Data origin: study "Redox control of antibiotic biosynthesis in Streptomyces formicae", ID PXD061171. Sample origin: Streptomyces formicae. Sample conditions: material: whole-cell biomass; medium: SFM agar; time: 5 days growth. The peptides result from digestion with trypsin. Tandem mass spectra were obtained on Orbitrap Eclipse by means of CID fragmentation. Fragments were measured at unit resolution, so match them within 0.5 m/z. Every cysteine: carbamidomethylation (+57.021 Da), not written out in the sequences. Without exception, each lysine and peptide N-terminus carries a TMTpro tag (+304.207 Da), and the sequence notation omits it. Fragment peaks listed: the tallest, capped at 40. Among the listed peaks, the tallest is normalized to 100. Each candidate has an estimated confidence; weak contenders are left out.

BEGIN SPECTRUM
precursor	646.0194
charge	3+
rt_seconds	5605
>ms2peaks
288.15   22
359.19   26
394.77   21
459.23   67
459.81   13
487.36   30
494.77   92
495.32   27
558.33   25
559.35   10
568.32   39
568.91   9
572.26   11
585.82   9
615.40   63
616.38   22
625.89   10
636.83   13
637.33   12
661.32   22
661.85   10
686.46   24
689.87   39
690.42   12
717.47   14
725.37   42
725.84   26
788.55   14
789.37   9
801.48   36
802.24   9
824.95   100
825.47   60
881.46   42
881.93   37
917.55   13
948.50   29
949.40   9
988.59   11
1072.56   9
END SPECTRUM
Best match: IVEAAEAFDAGAQALR
Confidence: 0.99
PTMs: only the fixed ones
Molecular formula: C79[13C]7H139N21[15N]2O27
Calculated mass: 1935.0386 Da
Ions assigned:
288.15  y2
359.19  y3
487.36  y4
494.77  b7++
558.33  y5
559.35  y5 iso1
568.32  b8++
615.40  y6
616.38  y6 iso1
625.89  b9++
636.83  y13-H2O++
661.32  b10++
686.46  y7
689.87  b11++
717.47  b4
725.37  b12++
788.55  b5
801.48  y8
824.95  b14++
881.46  b15++
917.55  b6
948.50  y9
949.40  y9 iso1
988.59  b7